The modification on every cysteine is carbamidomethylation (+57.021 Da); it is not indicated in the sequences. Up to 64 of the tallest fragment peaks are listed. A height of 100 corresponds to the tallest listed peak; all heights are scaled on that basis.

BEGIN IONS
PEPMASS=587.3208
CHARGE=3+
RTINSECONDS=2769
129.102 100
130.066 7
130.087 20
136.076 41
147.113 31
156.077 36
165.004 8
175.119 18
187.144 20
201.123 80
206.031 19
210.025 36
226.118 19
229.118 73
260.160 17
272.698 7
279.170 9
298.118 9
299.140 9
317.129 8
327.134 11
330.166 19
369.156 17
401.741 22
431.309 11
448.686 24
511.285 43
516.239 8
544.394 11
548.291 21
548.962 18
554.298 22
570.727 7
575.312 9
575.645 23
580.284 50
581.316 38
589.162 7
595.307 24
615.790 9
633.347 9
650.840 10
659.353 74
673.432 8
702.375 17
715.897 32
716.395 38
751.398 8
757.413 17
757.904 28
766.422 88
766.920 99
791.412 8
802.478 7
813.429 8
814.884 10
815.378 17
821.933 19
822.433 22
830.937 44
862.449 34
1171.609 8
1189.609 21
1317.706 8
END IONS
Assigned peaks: [(147.113, "y1 +K"), (431.309, "y3 +KR"), (544.394, "y4 +L"), (272.698, "y4(2+)"), (673.432, "y5 +E"), (802.478, "y6 +E"), (401.741, "y6(2+)"), (1189.609, "y9 +EEE"), (595.307, "y9(2+)"), (1317.706, "y10 +K"), (659.353, "y10(2+)"), (715.897, "y11(2+) +L"), (766.422, "y12(2+) +T"), (511.285, "y12(3+)"), (830.937, "y13(2+) +E"), (554.298, "y13(3+)"), (229.118, "b2 +VE"), (330.166, "b3 +T"), (129.102, "y1-H2O"), (130.087, "y1-NH3"), (650.840, "y10-NH3(2+)"), (757.413, "y12-H2O(2+)"), (757.904, "y12-NH3(2+)"), (821.933, "y13-H2O(2+)"), (822.433, "y13-NH3(2+)"), (201.123, "a2"), (581.316, "precursor-H2O(3+)"), (716.395, "y11(2+) isotope"), (766.920, "y12(2+) isotope")]
What it could be:
  VETLKEEEEELKRK	confident
PTMs: none | Elemental formula: C75H130N20O28 | Error: +2.4 ppm | Share of listed intensity explained: 64% | Bond coverage: 10 of 13 | Residues whose order the peaks leave open: K12-R13

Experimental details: Sample from Homo sapiens. The peptides come from proteins digested with trypsin. Peptides were fragmented with HCD.